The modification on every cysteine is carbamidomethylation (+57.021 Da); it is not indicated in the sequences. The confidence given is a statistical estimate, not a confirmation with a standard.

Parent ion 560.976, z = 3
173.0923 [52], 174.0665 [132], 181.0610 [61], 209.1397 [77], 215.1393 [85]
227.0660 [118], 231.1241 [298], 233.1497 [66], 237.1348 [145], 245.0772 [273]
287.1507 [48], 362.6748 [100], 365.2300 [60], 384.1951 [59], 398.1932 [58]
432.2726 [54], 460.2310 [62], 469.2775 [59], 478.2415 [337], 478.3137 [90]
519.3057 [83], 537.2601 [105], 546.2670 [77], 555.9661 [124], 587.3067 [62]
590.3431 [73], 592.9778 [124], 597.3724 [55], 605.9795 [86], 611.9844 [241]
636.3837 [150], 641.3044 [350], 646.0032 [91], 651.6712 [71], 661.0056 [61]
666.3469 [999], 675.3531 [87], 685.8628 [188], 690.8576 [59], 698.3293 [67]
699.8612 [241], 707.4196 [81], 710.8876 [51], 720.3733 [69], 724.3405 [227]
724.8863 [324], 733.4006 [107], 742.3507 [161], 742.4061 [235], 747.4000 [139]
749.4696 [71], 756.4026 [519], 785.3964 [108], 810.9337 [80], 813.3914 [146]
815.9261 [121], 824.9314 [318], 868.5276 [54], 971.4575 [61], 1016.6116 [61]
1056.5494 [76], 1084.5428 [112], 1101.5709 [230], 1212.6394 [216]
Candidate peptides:
- RGYTYTASAIKHVIT: 99%
Theoretical neutral mass: 1679.8995 Da | Bonds covered: 9 of 14 | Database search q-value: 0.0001 | Precursor neutral mass: 1679.906 Da | Residues the ladder does not order: R1-T4, S8-A9, I14-T15
Explained peaks: 666.3469 is b12-H2O²⁺, 641.3044 is b5, 478.2415 is b4, 724.8863 is b13²⁺, 724.3405 is b6-H2O, 1212.6394 is b11, 742.3507 is b6, 813.3914 is b7, 1084.5428 is b10, 785.3964 is a7, 362.6748 is b6-H2O²⁺, 478.3137 is int(IKHV), 675.3531 is b12²⁺, 215.1393 is y2-H2O, 1056.5494 is a10, 233.1497 is y2, 460.2310 is b4-H2O, 971.4575 is b9, 365.2300 is int(KHV), 469.2775 is y4, 398.1932 is b7-H2O²⁺, 597.3724 is y5, 868.5276 is y8

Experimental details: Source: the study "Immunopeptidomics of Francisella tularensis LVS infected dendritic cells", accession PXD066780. The peptides were measured without protease digestion. Analysis was carried out on Q Exactive.